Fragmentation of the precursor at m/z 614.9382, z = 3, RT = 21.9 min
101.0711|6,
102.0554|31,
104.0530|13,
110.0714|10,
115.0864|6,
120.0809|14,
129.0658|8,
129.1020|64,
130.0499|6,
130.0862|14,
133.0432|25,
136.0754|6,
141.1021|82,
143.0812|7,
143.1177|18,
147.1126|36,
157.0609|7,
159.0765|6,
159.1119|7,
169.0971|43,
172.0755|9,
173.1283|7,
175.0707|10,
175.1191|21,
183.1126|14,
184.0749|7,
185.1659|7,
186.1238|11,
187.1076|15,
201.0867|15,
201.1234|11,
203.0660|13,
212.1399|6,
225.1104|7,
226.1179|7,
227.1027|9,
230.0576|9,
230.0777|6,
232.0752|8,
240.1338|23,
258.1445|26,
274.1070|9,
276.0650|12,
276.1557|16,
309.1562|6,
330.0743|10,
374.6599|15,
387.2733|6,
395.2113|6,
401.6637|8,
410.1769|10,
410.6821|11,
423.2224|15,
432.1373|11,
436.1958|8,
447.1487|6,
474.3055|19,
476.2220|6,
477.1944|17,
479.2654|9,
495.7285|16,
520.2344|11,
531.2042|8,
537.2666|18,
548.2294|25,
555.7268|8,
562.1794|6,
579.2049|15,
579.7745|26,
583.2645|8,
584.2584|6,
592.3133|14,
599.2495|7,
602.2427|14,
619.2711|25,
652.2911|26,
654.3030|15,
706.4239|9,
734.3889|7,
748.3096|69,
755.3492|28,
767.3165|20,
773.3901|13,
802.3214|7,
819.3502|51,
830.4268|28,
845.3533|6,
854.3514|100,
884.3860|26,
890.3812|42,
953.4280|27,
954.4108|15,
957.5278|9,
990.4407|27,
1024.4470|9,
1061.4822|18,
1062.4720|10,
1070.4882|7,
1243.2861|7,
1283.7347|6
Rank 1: (cam)-KMC(cam)AAEAAVSDDNFEK [favoured, 70%]; K(cam)MC(cam)AAEAAVSDDNFEK [outside chance, 20%]
Too few site-determining ions to place the modification firmly.
Peak identities under the best match: 102.06 immonium E | 104.05 immonium M | 120.08 immonium F | 129.10 y1-H2O | 130.09 y1-NH3 | 133.04 immonium C(cam) | 147.11 y1 | 186.12 b1 | 258.14 y2-H2O | 276.16 y2 | 374.66 b6++ | 401.66 b7-NH3++ | 410.18 b7++ | 423.22 y3 | 432.14 internal-SDDN | 477.19 b3 | 520.23 y4-NH3 | 531.20 b4-NH3 | 537.27 y4 | 548.23 b4 | 602.24 b5-NH3 | 619.27 b5 | 652.29 y5 | 748.31 b6 | 767.32 y6 | 802.32 b7-NH3 | 819.35 b7 | 854.35 y7 | 890.38 b8 | 953.43 y8 | 1024.45 y9

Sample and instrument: The material is from Salmo salar. Conditions of this sample: material: blood serum. The sample was digested using trypsin. Instrument: Q Exactive; fragmentation: HCD.